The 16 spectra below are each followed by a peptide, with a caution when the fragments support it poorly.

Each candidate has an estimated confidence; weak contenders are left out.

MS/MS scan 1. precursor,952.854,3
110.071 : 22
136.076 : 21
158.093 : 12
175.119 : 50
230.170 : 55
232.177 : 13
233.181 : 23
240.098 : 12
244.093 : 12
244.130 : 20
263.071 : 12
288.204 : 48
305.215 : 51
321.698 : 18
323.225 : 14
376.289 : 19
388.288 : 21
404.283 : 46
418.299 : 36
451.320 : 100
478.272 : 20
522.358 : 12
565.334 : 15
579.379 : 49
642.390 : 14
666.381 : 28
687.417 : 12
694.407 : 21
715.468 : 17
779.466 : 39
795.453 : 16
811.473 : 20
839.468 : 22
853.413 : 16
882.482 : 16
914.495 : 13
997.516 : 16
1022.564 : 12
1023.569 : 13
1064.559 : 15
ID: unknown

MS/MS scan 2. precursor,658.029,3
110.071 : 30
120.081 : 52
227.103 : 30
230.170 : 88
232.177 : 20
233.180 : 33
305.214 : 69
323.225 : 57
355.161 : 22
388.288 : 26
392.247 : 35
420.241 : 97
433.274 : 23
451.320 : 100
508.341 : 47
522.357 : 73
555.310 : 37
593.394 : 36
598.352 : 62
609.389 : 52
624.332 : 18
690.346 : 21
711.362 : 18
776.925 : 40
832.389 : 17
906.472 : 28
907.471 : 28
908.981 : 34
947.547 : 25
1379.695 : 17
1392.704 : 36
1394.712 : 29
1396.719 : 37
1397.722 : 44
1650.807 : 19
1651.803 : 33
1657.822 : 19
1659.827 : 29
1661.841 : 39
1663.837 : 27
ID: (tmtpro)-QQM(ox)RQQQMAAK(tmtpro) [uncertain]; (tmtpro)-QQMRQQQM(ox)AAK(tmtpro) [outside chance]
Ion assignments for the leading candidate:
| m/z | ion |
|---|---|
| 451.320 | y1 |
| 522.357 | y2 |
| 305.214 | whole tag |
| 593.394 | y3 |
| 1394.712 | y9-NH3 |
| 433.274 | b1 |
| 690.346 | b8²⁺ |
| 1379.695 | b8 |

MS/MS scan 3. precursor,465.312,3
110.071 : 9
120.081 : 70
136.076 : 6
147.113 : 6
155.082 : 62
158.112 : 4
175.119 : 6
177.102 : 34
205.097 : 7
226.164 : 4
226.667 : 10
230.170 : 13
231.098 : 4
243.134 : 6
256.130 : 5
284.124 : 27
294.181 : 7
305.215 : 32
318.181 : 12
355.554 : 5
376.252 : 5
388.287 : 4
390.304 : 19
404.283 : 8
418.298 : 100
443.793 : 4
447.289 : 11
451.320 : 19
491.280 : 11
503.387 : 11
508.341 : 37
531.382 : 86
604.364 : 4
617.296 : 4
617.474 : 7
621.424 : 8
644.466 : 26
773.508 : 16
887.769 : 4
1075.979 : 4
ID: (tmtpro)-LILELGK(tmtpro) [probable]
Matched intensity: 51%; Cleavages seen: 6 of 6; Source protein: GRIP and coiled-coil domain-containing protein 2 (GCC2, Q8IWJ2); Residues: 623-629
Ion assignments:
| m/z | ion |
|---|---|
| 418.298 | b1 |
| 531.382 | b2 |
| 508.341 | y2 |
| 305.215 | whole tag |
| 644.466 | b3 |
| 390.304 | a1 |
| 451.320 | y1 |
| 773.508 | b4 |
| 503.387 | a2 |
| 621.424 | y3 |
| 243.134 | internal LE |
| 226.164 | y1²⁺ |

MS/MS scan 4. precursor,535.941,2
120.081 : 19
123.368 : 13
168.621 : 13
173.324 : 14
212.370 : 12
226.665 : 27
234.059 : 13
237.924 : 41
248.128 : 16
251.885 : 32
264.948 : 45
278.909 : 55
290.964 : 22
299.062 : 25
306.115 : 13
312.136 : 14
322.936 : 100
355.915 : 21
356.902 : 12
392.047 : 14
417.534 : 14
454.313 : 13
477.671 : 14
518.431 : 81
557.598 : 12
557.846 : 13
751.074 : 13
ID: no confident match

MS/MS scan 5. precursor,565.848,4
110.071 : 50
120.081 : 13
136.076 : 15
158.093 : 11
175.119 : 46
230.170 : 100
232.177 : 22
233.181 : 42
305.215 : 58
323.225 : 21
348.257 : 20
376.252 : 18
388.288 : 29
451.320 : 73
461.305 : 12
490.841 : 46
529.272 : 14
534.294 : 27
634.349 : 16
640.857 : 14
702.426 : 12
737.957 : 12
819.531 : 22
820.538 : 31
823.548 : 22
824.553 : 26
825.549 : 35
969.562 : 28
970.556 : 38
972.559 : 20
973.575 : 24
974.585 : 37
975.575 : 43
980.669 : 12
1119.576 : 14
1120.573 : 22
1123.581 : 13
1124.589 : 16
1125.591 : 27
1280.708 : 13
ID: no reliable match

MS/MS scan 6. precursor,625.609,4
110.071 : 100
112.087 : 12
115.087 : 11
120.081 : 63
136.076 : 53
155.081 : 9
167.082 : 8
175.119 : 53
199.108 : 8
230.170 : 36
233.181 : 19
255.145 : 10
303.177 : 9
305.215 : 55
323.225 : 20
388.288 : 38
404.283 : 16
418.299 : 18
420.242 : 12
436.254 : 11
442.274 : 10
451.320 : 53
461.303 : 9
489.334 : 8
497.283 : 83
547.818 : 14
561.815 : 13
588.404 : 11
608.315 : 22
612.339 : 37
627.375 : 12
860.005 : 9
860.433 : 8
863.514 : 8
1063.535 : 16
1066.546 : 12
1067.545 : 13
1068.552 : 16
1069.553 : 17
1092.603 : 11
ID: no reliable match

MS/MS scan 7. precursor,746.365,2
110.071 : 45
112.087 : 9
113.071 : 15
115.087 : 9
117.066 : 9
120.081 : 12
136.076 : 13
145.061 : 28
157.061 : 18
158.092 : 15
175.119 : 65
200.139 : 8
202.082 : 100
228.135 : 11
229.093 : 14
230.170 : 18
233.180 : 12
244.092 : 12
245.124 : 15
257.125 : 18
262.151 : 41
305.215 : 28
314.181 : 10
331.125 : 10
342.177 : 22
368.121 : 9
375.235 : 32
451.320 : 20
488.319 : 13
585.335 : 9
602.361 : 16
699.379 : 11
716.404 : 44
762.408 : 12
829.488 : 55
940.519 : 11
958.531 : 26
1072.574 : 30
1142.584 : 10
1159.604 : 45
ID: no reliable match

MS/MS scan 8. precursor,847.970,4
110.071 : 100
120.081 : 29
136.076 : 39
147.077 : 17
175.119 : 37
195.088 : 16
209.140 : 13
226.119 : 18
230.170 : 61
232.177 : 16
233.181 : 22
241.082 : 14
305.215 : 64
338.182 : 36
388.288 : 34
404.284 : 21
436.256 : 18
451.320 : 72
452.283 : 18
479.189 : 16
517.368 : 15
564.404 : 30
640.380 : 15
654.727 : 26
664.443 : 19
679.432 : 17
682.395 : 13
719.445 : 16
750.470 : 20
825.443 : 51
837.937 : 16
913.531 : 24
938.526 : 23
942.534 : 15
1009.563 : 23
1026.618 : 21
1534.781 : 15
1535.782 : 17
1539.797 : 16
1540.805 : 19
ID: none found

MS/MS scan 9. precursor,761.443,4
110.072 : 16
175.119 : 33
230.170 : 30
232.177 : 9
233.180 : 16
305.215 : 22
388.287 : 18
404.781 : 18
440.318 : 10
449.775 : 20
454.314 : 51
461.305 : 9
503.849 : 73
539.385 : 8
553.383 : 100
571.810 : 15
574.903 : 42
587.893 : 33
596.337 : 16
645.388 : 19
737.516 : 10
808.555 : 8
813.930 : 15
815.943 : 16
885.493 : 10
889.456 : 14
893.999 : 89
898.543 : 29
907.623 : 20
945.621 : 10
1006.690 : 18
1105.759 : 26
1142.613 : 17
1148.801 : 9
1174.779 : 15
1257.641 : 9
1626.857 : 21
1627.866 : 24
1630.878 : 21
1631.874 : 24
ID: (tmtpro)-K(tmtpro)GLVLQLIQSYQRM(ox)PGNAM(ox)VR [outside chance]
Ion assignments:
| m/z | ion |
|---|---|
| 503.849 | b4²⁺ |
| 454.314 | b3²⁺ |
| 175.119 | y1 |
| 305.215 | whole tag |
| 907.623 | b3 |
| 1006.690 | b4 |
| 737.516 | b1 |

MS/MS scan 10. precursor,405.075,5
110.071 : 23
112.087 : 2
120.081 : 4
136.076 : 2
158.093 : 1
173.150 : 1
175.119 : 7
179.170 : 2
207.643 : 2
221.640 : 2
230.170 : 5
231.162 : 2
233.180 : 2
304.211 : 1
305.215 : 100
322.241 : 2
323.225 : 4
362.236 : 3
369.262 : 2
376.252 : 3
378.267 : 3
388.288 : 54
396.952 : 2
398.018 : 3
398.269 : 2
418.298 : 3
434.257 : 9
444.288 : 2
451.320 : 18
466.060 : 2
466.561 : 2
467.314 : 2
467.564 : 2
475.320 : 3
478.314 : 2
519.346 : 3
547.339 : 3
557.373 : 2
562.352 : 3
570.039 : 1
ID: no peptide assigned

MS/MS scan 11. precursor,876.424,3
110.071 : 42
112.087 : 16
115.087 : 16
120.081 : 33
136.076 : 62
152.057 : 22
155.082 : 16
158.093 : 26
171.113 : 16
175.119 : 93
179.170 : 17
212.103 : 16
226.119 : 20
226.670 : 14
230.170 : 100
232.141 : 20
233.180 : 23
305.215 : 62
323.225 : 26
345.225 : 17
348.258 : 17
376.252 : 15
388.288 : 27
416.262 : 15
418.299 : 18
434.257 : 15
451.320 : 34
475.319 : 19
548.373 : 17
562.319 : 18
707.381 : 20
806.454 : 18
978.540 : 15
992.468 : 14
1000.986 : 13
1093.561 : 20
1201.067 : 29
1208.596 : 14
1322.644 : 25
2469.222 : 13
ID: unassigned

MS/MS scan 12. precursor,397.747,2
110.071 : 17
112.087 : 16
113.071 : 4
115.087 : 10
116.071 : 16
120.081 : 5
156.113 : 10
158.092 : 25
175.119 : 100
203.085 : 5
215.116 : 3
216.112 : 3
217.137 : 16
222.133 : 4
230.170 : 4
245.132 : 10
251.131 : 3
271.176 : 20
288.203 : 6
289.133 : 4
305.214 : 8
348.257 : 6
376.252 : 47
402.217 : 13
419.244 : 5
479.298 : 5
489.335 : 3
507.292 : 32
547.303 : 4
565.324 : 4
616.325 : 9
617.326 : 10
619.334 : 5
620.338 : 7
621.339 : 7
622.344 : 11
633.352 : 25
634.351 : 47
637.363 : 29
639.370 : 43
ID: none found

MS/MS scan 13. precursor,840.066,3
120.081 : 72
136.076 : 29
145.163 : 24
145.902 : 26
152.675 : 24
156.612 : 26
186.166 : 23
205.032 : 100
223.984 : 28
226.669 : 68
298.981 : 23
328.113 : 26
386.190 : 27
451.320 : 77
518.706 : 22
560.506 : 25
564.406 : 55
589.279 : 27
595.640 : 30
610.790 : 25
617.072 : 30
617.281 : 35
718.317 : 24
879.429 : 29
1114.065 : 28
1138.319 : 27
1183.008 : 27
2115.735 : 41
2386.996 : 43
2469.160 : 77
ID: no reliable match

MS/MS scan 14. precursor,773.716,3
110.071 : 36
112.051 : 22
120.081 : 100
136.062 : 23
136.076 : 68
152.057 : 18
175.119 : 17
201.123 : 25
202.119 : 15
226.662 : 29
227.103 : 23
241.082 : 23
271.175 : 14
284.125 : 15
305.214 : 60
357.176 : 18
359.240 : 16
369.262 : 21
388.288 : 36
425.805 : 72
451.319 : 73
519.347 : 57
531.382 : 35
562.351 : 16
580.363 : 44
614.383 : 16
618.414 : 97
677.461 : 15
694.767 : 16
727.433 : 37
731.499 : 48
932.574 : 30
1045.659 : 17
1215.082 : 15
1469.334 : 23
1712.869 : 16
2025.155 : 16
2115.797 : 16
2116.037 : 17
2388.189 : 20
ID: unidentified

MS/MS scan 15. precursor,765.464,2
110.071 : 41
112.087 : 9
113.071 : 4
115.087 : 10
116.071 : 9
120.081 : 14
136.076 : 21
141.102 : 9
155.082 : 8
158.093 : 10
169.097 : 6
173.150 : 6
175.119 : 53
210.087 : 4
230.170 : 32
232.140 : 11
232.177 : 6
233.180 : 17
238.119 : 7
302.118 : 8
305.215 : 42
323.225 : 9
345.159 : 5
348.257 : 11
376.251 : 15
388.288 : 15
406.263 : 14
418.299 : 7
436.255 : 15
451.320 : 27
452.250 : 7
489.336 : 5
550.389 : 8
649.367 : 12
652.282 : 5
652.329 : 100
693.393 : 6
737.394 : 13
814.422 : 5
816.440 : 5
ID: (tmtpro)-MVGTTSVVK(tmtpro) [favoured]
Ion assignments:
| m/z | ion |
|---|---|
| 305.215 | whole tag |
| 451.320 | y1 |
| 436.255 | b1 |
| 550.389 | y2 |
| 693.393 | b4 |

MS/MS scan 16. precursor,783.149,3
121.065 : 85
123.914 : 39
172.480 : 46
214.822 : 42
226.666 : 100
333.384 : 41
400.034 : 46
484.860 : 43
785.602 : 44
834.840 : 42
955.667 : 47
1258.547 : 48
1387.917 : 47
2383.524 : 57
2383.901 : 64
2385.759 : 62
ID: no confident match

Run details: The biological source of the sample is Homo sapiens. The sample: strain: LNCaP; material: nuclear lysate. The protease used was trypsin. Spectra from Orbitrap Exploris 480, fragmentation method HCD.